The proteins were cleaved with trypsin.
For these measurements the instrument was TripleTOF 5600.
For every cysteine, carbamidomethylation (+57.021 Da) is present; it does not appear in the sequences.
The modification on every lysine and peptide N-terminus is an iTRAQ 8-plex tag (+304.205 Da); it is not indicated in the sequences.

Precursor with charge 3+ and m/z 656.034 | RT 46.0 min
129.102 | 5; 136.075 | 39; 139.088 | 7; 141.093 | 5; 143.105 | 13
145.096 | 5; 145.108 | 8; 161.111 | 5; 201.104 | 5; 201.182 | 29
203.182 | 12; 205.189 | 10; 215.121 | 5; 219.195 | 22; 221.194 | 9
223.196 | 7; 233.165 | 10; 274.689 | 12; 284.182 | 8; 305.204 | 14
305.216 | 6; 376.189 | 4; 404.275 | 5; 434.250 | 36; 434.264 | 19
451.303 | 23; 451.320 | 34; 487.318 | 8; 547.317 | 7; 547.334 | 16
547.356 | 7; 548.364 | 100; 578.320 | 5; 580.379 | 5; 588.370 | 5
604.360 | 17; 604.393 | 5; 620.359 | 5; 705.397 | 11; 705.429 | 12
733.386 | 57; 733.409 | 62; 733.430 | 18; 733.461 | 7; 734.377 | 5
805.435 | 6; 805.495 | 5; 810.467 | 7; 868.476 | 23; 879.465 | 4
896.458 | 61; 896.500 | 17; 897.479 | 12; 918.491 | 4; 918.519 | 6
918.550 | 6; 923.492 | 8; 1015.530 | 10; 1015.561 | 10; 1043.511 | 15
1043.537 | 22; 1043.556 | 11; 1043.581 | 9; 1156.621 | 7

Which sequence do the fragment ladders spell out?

Charge 3+ and m/z 656.034 put the neutral mass of the precursor at 1965.080 Da.

y ladder, starting at 19.018 for water plus a proton, read from the C-terminus:
y1 451.320: +432.302 = K(+304.21)
y2 548.364: +97.044 = P
y4 810.467: +262.103 = a gap (could be D + F, in either order)
Last y ion to MH+: 1155.62 = a stretch of undetermined residues

Reading from the N-terminal end, the b series starts at a proton (1.007):
b1 434.250: +433.243 = E with the terminal +304.21
b2 547.334: +113.084 = L/I
b3 604.360: +57.026 = G
b4 733.409: +129.049 = E
b5 896.458: +163.049 = Y
b6 1043.537: +147.079 = F
b7 1156.621: +113.084 = L/I

These steps get as far as ELGEYFL<gap 262.103>PK, leaving the gaps open. Any L could be I.

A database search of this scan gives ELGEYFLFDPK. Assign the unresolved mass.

FD weighs 262.095, for the gap of 262.103.
Total: 1965.071 Da calculated, 1965.080 Da from the precursor.

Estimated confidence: 90%
Fragment assignments: 548.364: y2; 733.409: b4; 896.458: b5; 136.075: imm Y; 434.250: b1; 451.320: y1; 868.476: a5; 1043.537: b6; 604.360: b3; 547.334: b2; 274.689: y2++; 810.467: y4; 1156.621: b7; 376.189: internal-LFD